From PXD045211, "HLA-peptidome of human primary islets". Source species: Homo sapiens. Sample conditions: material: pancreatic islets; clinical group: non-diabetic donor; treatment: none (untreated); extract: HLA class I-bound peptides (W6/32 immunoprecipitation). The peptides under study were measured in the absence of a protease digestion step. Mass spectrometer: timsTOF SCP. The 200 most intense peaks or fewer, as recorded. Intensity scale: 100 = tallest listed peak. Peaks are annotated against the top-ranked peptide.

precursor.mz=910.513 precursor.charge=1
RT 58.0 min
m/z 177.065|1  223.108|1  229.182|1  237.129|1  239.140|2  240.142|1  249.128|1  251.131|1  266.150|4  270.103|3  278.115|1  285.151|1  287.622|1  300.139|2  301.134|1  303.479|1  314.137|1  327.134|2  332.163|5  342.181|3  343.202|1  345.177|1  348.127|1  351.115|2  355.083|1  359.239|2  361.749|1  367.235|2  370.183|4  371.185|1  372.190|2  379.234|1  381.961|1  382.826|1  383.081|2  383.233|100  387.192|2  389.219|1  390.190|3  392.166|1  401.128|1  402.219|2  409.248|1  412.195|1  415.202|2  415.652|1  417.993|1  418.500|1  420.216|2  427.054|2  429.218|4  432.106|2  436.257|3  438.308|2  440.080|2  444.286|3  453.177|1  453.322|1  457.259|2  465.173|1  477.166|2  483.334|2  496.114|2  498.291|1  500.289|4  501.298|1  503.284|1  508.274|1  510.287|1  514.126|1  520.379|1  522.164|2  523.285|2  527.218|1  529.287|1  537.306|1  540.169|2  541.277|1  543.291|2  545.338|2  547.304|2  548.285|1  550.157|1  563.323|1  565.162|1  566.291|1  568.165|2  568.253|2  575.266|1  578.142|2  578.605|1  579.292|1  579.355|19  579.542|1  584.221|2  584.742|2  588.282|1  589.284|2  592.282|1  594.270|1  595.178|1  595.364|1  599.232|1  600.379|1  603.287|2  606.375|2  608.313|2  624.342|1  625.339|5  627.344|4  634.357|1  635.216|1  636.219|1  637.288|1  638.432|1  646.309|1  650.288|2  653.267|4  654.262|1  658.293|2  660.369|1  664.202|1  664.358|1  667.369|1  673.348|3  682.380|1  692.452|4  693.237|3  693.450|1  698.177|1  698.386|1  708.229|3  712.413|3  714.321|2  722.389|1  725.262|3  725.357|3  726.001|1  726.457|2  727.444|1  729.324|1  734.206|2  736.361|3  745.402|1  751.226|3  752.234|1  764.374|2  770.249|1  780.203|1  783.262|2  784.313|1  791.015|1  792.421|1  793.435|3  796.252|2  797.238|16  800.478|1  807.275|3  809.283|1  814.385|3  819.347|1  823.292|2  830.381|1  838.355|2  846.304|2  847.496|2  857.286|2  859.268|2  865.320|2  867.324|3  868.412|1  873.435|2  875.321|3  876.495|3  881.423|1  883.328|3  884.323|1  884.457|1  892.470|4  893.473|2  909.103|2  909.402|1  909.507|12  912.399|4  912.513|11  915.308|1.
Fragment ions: 266.150: int PPA, 332.163: b3, 383.233: y4, 429.218: b4, 510.287: b5-H2O, 579.355: y6, 625.339: b6, 692.452: y7, 693.450: y7 13C, 722.389: b7, 793.435: b8
Suggested sequence: SMLPVPPAV - high, 99%
Monoisotopic mass: 909.4994 Da | Intensity explained: 32% | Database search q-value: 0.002 | Species: Homo sapiens | Precursor neutral mass: 909.506 Da